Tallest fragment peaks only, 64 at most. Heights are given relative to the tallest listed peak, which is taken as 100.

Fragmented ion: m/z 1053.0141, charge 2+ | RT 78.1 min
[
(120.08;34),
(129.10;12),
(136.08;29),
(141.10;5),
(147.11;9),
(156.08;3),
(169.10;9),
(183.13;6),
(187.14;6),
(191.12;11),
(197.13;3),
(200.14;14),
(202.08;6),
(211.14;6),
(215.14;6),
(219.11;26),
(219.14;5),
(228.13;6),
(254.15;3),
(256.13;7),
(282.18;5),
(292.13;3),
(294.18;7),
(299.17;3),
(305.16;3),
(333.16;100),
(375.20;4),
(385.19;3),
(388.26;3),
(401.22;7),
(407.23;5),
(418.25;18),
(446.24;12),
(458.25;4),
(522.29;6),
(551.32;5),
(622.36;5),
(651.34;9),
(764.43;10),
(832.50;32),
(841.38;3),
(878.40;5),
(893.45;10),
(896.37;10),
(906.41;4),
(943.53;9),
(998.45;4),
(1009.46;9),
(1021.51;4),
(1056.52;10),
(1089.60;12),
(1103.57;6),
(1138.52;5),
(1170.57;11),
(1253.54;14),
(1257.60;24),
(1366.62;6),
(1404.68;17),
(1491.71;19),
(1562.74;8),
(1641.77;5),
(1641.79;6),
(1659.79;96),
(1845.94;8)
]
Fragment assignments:
| m/z | ion |
|---|---|
| 294.18 | y2 |
| 522.29 | y4 |
| 651.34 | y5 |
| 764.43 | y6 |
| 893.45 | y7 |
| 1056.52 | y8 |
| 1170.57 | y9 |
| 1257.60 | y10 |
| 1404.68 | y11 |
| 1491.71 | y12 |
| 1562.74 | y13 |
| 1659.79 | y14 |
| 219.11 | b2 |
| 333.16 | b3 |
| 446.24 | b4 |
| 1641.79 | y14-H2O |
| 191.12 | a2 |
| 305.16 | a3 |
| 418.25 | a4 |
| 200.14 | int NL-CO |
| 202.08 | int SN |
| 228.13 | int NL |
| 256.13 | int PAS |
| 282.18 | int LPA |
| 299.17 | int ANL |
| 120.08 | Imm-F |
| 136.08 | Imm-Y |
Assignment: FANLPASFSNYEIEDLFK
Conf.: 99%
Molecular formula: C99H141N21O30 | Calculated monoisotopic mass: 2104.0153 Da | Matched intensity: 67% | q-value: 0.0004 | Neutral mass: 2104.014 Da | Residues whose order the peaks leave open: F1-A2, D15-L16, F17-K18

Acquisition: The protein sample was treated with trypsin for digestion.